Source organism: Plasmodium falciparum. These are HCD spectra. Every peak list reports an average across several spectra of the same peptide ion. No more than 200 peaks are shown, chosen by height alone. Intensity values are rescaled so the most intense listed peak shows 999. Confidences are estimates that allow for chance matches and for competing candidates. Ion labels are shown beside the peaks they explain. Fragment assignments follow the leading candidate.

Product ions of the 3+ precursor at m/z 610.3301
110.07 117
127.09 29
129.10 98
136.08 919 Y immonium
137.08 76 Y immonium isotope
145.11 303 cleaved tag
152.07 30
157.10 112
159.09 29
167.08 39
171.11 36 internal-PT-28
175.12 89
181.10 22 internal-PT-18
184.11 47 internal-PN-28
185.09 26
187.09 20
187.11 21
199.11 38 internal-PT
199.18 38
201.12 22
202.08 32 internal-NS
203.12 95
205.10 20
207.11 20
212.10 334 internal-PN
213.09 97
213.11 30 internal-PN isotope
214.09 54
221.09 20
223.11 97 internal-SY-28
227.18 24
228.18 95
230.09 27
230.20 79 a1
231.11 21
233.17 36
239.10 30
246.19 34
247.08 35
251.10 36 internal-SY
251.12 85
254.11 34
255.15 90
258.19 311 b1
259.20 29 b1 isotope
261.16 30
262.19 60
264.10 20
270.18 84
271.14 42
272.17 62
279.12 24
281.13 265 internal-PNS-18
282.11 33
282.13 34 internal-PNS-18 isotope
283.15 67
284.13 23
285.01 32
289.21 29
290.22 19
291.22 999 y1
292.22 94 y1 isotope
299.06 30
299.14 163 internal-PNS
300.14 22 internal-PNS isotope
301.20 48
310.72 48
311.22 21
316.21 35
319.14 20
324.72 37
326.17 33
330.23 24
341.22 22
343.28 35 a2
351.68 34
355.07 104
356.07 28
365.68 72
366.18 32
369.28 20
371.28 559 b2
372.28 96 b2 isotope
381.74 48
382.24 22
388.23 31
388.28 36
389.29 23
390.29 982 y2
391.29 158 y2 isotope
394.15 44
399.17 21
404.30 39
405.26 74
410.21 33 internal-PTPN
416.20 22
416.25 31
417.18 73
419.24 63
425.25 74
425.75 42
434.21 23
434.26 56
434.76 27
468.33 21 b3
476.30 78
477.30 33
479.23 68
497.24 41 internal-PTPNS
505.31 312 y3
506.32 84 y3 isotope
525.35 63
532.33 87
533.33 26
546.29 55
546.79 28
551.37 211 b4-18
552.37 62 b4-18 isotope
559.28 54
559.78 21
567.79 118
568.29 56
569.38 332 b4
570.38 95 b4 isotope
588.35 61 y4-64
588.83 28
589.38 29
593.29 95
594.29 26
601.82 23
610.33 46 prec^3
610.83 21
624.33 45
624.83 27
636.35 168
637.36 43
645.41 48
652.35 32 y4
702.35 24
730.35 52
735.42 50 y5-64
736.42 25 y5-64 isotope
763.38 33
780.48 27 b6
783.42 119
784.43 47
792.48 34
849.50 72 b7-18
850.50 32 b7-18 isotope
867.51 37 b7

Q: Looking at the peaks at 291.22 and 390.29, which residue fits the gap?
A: The spacing comes out at 99.07. That corresponds to valine (V), residue mass 99.07.

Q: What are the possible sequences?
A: [+144.1021]-LIPTPNSYFM[+15.9949]DVK[+144.1021]
Estimated probability: 0.99

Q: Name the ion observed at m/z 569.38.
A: m/z 569.38 represents b4, namely the first 4 residues (LIPT), charge 1+.

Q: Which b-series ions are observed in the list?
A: b1, b2, b3, b4, b6 and b7.

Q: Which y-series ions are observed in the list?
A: y1, y2, y3 and y4.